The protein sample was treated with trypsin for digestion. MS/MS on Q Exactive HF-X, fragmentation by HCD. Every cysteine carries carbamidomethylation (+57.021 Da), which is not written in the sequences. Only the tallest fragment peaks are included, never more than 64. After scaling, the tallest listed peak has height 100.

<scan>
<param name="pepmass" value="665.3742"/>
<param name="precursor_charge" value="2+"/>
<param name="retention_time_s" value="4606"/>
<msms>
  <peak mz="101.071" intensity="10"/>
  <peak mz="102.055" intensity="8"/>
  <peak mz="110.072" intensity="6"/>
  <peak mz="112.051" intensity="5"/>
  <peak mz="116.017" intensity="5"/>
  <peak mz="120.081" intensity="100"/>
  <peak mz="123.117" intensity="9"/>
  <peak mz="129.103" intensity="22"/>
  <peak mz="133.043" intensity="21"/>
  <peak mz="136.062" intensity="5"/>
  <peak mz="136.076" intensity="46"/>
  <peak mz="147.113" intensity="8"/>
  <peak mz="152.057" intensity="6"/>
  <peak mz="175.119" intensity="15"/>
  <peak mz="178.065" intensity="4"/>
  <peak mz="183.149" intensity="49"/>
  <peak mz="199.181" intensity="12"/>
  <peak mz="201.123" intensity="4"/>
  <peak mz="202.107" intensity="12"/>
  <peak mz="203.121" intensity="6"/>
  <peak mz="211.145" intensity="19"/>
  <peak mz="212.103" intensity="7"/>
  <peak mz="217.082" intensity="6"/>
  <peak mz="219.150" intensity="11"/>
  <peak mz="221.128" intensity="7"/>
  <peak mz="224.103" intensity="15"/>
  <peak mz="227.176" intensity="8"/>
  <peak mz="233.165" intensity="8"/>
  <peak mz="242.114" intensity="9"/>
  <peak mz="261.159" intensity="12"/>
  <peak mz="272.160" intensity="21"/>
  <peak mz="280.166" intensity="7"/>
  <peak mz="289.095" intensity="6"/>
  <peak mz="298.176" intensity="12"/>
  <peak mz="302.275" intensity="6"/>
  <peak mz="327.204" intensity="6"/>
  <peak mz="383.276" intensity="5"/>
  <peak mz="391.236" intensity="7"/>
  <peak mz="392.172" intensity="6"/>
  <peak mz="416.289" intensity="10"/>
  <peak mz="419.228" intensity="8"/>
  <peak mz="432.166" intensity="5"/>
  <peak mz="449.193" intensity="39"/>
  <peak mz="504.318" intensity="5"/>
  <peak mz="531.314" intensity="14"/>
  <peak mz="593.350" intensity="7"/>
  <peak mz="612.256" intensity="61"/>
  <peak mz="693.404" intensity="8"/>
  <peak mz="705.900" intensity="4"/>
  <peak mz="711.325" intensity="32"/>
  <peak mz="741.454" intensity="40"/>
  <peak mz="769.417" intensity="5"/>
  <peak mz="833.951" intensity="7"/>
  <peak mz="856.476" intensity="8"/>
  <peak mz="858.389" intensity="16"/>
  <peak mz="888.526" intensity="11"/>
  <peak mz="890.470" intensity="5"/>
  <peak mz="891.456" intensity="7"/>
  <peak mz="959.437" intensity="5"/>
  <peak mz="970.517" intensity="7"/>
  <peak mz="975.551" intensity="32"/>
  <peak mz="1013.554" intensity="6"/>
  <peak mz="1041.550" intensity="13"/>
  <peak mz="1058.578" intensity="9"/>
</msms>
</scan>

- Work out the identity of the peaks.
  147.113: y1 +K, 416.289: y4 +GVI, 531.314: y5 +N[Deamidated], 741.454: y7 +PL, 888.526: y8 +F, 975.551: y9 +S, 593.350: y11++ +PI, 242.114: b3 +GSP, 129.103: y1-H2O, 224.103: b3-H2O, 280.166: SPI-H2O internal, 298.176: SPI internal, 120.081: F immonium

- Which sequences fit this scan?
  #1 GSPISFPLN[Deamidated]GVIK | firm

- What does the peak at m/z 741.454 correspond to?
  m/z 741.454 is due to y7, that is, the last 7 residues (PLNGVIK), charge 1+.

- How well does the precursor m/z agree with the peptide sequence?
  The theoretical m/z is 665.3743, which gives an error of -0.1 ppm.

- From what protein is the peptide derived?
  peptidylprolyl isomerase (FKB5, D7FR20), residues 194 to 206.

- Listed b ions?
  b3.